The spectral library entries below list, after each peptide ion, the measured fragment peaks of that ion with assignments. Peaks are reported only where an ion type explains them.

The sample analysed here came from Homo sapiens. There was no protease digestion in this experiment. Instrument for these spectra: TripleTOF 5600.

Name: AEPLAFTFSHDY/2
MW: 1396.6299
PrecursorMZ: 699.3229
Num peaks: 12
110.073 52 H immonium
120.083 54 F immonium
136.076 67 Y immonium
173.093 28 a2
434.163 30 y3
521.204 38 y4
599.289 92 y10^2
769.312 42 y6
916.373 39 y7
987.416 100 y8
1100.493 29 y9
1197.554 40 y10
ID confidence: very high, 99%